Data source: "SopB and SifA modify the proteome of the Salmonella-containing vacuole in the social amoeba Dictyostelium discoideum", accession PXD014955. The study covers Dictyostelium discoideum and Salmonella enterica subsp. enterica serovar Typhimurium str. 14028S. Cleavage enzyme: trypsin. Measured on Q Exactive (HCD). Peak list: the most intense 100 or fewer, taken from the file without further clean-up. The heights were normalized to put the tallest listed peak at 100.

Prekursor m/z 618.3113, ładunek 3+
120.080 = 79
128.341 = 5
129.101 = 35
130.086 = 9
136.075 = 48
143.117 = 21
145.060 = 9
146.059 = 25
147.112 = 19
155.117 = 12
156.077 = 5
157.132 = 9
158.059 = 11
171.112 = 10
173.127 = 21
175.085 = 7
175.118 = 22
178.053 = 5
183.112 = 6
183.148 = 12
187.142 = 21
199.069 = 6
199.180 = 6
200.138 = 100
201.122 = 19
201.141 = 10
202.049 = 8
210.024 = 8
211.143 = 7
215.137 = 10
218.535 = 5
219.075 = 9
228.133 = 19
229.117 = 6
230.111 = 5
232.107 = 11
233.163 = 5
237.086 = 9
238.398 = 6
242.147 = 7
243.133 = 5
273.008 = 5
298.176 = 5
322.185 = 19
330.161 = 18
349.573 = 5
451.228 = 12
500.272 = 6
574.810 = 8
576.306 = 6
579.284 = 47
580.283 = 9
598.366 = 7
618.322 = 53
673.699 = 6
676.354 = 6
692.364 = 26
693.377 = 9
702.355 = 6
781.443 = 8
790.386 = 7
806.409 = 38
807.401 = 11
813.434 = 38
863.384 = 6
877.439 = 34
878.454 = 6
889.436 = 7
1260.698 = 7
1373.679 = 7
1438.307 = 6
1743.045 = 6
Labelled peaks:
y1	175.118
y2	322.185
y3	451.228
y4	579.284
y5	692.364
y6	806.409
y7	877.439
b2	201.122
b8	863.384
b2-H2O	183.112
a2	173.127
imm(F)	120.080
y4 13C	580.283
Best hit: LSGENQFSLANIQEFR (almost certain)
Mods: none
Formula: C81H125N23O27
Matched intensity: 31%
Protein match: Peptidase S49 domain-containing protein (DDB_G0278333, Q54YA6)
Residues: 113-128
Taxon: Dictyostelium discoideum
Residues the ladder does not order: L1-S2, G3-S8